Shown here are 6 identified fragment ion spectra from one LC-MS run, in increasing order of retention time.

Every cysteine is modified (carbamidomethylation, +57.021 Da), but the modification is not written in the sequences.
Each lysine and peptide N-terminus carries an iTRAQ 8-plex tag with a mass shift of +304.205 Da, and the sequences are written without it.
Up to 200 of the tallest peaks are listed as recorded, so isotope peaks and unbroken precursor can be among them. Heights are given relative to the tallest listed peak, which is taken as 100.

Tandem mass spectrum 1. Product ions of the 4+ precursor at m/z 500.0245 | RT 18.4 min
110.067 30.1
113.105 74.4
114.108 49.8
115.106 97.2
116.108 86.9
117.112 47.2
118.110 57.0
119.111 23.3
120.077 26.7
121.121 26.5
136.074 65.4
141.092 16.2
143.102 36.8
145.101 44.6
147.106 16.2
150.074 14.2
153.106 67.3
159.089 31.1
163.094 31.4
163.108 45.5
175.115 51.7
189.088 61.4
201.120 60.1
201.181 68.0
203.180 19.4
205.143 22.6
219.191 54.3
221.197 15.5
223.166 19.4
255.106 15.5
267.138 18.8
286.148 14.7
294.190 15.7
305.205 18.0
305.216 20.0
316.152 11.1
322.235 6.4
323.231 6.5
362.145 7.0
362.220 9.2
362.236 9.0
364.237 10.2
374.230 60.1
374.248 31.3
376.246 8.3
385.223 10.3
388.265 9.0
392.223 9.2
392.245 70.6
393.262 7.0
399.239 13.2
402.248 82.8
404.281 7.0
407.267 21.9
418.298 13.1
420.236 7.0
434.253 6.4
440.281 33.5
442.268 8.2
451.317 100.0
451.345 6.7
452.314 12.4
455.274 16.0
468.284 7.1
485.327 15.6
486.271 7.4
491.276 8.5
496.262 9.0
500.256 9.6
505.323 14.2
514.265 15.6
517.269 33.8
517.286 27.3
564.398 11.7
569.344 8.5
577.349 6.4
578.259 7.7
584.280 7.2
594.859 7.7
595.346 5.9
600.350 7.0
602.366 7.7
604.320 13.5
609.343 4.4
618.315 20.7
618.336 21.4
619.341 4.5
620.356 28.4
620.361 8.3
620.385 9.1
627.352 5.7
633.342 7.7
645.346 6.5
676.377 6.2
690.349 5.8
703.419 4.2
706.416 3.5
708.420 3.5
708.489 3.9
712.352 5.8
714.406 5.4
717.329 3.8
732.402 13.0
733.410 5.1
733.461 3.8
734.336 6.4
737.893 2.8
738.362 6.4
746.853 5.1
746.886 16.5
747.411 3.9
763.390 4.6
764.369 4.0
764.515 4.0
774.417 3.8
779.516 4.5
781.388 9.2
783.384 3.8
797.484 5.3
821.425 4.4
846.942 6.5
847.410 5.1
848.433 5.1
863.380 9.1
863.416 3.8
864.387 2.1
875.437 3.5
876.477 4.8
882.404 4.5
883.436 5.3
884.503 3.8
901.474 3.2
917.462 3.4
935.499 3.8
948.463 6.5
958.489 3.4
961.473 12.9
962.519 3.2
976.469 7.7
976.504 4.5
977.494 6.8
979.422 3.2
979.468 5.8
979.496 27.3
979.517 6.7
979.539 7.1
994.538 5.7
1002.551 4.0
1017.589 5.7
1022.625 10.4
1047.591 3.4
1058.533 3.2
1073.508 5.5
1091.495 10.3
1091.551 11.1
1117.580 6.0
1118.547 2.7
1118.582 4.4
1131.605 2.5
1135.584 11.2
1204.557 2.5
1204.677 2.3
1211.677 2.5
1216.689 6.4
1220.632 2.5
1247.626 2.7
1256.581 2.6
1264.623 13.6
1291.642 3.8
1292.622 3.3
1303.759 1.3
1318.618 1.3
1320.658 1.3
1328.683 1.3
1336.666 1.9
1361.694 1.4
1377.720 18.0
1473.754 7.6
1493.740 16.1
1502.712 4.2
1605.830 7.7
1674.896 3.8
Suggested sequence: SLDFFIFDEQK
Confidence: 0.90
Modifications: only the fixed ones
Cleavages seen: 5 of 10
Precursor neutral mass: 1996.069 Da
Order taken from the database: F4-D8, E9-Q10
Ions assigned: reporter ion at 113.105 | reporter ion at 114.108 | reporter ion at 115.106 | reporter ion at 116.108 | reporter ion at 117.112 | reporter ion at 118.110 | reporter ion at 119.111 | reporter ion at 121.121 | b1 at 392.245 | y1 at 451.317 | b2 at 505.323 | b3 at 620.356 | y3 at 708.420 | y9-NH3²⁺ at 738.362 | y9²⁺ at 746.886 | y8 at 1377.720 | y10 at 1605.830

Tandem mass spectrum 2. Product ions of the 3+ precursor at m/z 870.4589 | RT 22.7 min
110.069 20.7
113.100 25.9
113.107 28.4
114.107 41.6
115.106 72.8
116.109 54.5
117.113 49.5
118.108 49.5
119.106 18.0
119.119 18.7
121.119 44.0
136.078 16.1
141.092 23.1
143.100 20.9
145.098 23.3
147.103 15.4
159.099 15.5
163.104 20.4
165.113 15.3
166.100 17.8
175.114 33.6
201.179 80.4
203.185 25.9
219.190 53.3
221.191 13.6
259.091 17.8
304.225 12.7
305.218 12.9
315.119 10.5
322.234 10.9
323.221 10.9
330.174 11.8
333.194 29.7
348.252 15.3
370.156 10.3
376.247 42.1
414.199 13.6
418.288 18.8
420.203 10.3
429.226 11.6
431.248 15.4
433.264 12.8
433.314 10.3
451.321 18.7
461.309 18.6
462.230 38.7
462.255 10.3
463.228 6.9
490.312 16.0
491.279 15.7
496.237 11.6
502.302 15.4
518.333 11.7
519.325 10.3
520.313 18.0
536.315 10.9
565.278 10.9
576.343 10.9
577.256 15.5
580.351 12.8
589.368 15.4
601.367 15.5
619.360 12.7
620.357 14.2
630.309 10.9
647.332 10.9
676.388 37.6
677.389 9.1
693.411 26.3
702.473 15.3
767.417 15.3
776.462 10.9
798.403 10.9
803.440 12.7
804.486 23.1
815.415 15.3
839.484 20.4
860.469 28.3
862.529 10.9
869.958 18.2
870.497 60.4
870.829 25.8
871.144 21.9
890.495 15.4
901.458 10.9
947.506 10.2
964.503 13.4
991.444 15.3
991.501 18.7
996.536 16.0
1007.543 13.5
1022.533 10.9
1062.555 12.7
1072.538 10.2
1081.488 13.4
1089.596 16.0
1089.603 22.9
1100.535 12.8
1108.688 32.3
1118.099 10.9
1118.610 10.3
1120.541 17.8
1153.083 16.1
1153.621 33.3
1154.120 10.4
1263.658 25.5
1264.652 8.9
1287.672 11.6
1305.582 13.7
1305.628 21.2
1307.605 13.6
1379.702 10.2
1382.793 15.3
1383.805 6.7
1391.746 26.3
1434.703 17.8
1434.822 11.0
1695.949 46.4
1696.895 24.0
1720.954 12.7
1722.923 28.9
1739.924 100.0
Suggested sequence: AGSVGKPVGQEMGILDETGR
Confidence: 0.99
Modifications: only the fixed ones
Cleavages seen: 13 of 19
Precursor neutral mass: 2608.355 Da
Order taken from the database: P7-V8, G9-Q10, M12-G13, T18-R20
Ions assigned: reporter ion at 113.107 | reporter ion at 114.107 | reporter ion at 115.106 | reporter ion at 116.109 | reporter ion at 117.113 | reporter ion at 118.108 | reporter ion at 119.106 | reporter ion at 119.119 | reporter ion at 121.119 | y3 at 333.194 | a1 at 348.252 | b1 at 376.247 | b2 at 433.264 | y4 at 462.230 | y9²⁺ at 496.237 | b3-H2O at 502.302 | b3 at 520.313 | y5 at 577.256 | b4-H2O at 601.367 | b4 at 619.360 | b5 at 676.388 | b5 isotope at 677.389 | y7 at 803.440 | y9 at 991.501 | b6 at 1108.688 | y10 at 1120.541 | y12 at 1305.628

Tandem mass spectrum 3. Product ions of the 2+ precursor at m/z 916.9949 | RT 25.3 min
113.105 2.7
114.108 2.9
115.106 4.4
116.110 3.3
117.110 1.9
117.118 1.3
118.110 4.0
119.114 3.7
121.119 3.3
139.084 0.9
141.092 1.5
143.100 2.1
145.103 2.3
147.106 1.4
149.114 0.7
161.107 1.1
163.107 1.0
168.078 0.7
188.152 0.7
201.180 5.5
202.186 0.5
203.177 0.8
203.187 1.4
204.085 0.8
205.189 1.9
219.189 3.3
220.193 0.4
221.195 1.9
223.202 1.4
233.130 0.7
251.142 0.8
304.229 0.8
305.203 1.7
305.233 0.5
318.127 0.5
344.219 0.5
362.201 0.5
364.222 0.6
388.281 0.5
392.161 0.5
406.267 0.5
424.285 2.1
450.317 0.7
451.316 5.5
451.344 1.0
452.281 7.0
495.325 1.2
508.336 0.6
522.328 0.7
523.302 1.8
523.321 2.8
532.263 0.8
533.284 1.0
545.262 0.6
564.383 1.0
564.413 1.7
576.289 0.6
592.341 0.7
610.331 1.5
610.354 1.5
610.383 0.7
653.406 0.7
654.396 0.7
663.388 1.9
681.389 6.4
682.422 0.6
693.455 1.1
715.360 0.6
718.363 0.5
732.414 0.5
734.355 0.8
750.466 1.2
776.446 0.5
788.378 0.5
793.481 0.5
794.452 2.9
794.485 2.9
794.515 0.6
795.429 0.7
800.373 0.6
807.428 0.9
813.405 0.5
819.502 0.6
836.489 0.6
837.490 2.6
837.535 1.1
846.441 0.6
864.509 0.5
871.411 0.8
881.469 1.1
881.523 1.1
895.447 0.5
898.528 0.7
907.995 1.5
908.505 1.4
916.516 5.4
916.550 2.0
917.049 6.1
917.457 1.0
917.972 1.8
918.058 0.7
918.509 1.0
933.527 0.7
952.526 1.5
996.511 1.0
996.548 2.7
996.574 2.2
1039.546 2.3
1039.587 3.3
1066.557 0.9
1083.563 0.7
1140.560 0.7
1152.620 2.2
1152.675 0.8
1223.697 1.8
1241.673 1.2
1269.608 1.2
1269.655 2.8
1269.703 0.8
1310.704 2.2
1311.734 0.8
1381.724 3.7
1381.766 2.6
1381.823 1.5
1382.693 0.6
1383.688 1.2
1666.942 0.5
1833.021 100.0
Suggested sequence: FASAISDSGEIK
Confidence: 0.99
Modifications: only the fixed ones
Cleavages seen: 11 of 11
Precursor neutral mass: 1831.975 Da
Order taken from the database: none
Ions assigned: reporter ion at 113.105 | reporter ion at 114.108 | reporter ion at 115.106 | reporter ion at 116.110 | reporter ion at 117.110 | reporter ion at 117.118 | reporter ion at 118.110 | reporter ion at 119.114 | reporter ion at 121.119 | a1 at 424.285 | y1 at 451.316 | b1 at 452.281 | a2 at 495.325 | b2 at 523.321 | y2 at 564.413 | b3-H2O at 592.341 | b3 at 610.354 | b4-H2O at 663.388 | b4 at 681.389 | y3 at 693.455 | y4 at 750.466 | b5 at 794.485 | y5-H2O at 819.502 | y5 at 837.490 | p-H2O²⁺ at 907.995 | y6 at 952.526 | b7 at 996.548 | y7 at 1039.546 | b8 at 1083.563 | y8 at 1152.620 | y9 at 1223.697 | b10 at 1269.608 | y10 at 1310.704 | y11 at 1381.766 | b11 at 1382.693 | p at 1833.021

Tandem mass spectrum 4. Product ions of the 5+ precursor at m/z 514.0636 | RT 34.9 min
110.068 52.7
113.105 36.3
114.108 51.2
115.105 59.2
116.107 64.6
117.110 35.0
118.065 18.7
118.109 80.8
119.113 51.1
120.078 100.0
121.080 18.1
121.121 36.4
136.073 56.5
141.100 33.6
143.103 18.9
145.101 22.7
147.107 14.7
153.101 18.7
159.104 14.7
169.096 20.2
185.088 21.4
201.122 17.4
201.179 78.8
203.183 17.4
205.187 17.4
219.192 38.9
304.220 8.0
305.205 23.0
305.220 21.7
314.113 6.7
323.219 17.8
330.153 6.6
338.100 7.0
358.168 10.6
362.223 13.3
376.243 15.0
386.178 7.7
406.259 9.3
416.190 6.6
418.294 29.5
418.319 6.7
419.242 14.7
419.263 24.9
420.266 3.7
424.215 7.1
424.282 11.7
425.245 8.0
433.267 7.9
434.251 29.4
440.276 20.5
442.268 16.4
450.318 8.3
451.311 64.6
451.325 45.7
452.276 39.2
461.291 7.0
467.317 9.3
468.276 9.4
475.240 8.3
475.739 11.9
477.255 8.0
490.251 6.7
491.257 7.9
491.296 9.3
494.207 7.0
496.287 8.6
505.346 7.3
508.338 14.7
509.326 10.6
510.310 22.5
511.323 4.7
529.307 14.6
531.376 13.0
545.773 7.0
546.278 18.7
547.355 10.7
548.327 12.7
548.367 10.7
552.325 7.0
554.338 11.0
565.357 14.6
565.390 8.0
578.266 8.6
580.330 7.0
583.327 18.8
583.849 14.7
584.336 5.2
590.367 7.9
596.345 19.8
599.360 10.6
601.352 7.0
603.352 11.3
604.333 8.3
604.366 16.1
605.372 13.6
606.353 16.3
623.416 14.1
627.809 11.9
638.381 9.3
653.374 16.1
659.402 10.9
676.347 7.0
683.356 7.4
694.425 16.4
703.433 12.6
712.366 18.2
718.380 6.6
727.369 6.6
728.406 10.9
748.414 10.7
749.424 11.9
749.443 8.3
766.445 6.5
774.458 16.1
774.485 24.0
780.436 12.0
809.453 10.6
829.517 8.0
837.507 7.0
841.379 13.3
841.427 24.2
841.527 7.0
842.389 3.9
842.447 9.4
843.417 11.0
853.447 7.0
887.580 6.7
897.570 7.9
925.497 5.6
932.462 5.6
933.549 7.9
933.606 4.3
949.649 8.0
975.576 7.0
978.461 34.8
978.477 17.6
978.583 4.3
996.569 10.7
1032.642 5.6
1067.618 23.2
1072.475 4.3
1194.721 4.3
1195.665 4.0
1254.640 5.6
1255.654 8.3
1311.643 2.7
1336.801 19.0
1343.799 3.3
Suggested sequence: FMEEHIYPMENEFNK
Confidence: 0.99
Modifications: only the fixed ones
Cleavages seen: 9 of 14
Precursor neutral mass: 2565.282 Da
Order taken from the database: E4-H5, M9-F13
Ions assigned: imm H at 110.068 | reporter ion at 113.105 | reporter ion at 114.108 | reporter ion at 115.105 | reporter ion at 116.107 | reporter ion at 117.110 | reporter ion at 118.109 | reporter ion at 119.113 | reporter ion at 121.121 | imm Y at 136.073 | a1 at 424.282 | y1 at 451.325 | b1 at 452.276 | b6²⁺ at 546.278 | y2-NH3 at 548.327 | y2 at 565.357 | b2 at 583.327 | b2 isotope at 584.336 | b7²⁺ at 627.809 | b8²⁺ at 676.347 | b3 at 712.366 | b5 at 978.461

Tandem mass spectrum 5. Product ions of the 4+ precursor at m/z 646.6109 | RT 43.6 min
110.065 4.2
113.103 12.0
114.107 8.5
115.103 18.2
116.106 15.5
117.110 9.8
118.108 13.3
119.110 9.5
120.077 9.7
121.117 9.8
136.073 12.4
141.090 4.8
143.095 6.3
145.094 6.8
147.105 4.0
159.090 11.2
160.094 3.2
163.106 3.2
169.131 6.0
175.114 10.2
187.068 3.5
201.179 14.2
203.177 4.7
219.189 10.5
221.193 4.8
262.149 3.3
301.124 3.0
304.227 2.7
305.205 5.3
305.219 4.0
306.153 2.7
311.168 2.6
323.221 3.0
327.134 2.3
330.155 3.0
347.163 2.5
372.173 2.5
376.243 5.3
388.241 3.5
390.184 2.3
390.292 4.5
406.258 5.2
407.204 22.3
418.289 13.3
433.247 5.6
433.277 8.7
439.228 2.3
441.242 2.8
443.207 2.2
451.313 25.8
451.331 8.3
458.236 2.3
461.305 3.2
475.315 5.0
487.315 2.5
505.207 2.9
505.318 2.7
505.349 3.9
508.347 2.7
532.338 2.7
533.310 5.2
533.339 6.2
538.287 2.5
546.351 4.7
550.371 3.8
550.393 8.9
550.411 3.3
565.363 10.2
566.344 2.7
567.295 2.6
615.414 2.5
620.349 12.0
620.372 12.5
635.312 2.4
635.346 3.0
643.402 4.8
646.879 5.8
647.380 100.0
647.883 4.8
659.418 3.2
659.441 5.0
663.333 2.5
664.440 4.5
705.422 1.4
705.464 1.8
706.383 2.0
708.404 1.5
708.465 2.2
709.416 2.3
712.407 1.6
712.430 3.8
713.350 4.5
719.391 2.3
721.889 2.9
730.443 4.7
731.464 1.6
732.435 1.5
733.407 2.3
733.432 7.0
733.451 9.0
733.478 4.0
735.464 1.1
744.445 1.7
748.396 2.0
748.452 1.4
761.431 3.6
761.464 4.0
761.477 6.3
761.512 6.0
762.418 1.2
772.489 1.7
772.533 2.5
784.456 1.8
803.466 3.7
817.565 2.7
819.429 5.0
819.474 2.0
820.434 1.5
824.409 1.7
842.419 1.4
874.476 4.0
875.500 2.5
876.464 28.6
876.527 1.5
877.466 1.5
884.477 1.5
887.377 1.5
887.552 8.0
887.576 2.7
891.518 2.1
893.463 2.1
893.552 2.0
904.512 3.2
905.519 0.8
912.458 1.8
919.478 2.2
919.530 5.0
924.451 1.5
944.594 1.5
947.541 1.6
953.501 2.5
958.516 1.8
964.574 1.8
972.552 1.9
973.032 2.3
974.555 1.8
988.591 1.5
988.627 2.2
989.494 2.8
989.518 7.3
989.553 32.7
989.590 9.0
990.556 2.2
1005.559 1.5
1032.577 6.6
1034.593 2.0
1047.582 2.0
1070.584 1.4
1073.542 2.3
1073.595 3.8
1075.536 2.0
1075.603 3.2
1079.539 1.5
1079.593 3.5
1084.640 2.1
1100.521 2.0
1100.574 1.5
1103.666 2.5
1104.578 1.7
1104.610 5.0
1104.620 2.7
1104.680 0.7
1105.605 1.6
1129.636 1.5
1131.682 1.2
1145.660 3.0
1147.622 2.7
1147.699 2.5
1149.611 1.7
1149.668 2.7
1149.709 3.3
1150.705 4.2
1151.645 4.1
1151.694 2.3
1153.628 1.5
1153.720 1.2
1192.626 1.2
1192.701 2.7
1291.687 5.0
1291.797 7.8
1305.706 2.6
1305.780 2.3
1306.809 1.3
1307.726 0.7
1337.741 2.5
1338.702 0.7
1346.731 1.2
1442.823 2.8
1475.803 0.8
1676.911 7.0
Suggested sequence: AGPISYADLIHYAAQSAVK
Confidence: 0.90
Modifications: only the fixed ones
Cleavages seen: 11 of 18
Precursor neutral mass: 2582.414 Da
Order taken from the database: P3-I4, Y6-D8, L9-H11, Y12-A13, S16-A17
Ions assigned: reporter ion at 113.103 | reporter ion at 114.107 | reporter ion at 115.103 | reporter ion at 116.106 | reporter ion at 117.110 | reporter ion at 118.108 | reporter ion at 119.110 | reporter ion at 121.117 | b1 at 376.243 | b2 at 433.277 | y1 at 451.313 | y2 at 550.393 | a4 at 615.414 | b4 at 643.402 | y4 at 708.465 | b5-H2O at 712.430 | b11²⁺ at 721.889 | b5 at 730.443 | y11-NH3²⁺ at 744.445 | b14²⁺ at 874.476 | b6-H2O at 875.500 | b16-H2O²⁺ at 973.032 | b8 at 1079.593 | y18²⁺ at 1104.610 | b11 at 1442.823 | b13 at 1676.911
Looks chimeric with: LGALIDTMR (2+, m/z 647.37): b4 at 659.441 | b5 at 772.533 | y8 at 876.464 | b6 at 887.552

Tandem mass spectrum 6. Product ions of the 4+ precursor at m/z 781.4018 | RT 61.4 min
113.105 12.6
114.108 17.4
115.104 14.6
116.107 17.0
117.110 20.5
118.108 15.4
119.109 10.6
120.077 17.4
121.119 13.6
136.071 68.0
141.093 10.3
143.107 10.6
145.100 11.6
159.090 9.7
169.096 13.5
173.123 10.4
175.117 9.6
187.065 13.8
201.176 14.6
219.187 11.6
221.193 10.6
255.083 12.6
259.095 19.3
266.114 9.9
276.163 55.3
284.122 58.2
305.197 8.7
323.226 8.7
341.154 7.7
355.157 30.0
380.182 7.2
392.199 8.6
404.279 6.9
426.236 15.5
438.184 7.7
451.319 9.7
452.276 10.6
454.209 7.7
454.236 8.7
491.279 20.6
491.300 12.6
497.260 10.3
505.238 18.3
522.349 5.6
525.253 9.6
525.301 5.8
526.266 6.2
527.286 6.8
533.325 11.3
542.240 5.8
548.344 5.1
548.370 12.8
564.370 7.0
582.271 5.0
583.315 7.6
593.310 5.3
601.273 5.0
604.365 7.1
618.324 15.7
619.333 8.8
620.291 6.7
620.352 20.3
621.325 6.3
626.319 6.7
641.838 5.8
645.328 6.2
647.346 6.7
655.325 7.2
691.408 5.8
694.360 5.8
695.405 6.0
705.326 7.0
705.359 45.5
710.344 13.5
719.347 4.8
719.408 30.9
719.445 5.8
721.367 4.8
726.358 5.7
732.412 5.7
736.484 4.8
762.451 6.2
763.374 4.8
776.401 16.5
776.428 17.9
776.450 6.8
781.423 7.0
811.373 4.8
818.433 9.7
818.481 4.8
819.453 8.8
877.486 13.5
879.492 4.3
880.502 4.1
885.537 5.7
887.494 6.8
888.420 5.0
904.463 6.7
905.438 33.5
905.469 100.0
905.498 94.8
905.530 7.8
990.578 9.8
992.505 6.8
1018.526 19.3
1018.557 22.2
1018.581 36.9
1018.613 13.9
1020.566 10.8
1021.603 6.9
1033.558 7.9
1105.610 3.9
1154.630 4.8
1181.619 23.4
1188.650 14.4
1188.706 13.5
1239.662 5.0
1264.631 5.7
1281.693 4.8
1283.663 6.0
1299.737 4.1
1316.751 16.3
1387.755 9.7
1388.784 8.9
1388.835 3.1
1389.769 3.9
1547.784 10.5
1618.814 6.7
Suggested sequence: WEVGELYTPADAVAQGLISLSLNDTR
Confidence: 0.99
Modifications: only the fixed ones
Cleavages seen: 14 of 25
Precursor neutral mass: 3121.578 Da
Order taken from the database: E2-V3, T8-V13, A14-Q15, G16-S19, N23-D24
Ions assigned: reporter ion at 113.105 | reporter ion at 114.108 | reporter ion at 115.104 | reporter ion at 116.107 | reporter ion at 117.110 | reporter ion at 118.108 | reporter ion at 119.109 | reporter ion at 121.119 | imm W at 159.090 | y1 at 175.117 | y2 at 276.163 | b1 at 491.300 | y4 at 505.238 | y5 at 618.324 | y5 isotope at 619.333 | a3 at 691.408 | y6 at 705.359 | b3 at 719.408 | b4 at 776.428 | y7 at 818.433 | b5 at 905.469 | b6 at 1018.557 | b7 at 1181.619 | y11 at 1188.650 | b8-H2O at 1264.631 | y13 at 1387.755 | b11-H2O at 1547.784 | b12-H2O at 1618.814

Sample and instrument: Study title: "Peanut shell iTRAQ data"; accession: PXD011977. Derived from Arachis hypogaea. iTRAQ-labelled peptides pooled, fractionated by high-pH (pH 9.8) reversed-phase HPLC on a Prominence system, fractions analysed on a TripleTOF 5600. Recorded for this sample: run type: fraction series; material: shell; extract: high-pH reversed-phase peptide fraction; itraq channels: mixed treatment conditions. Protein cleavage by trypsin. Instrument for these spectra: TripleTOF 5600.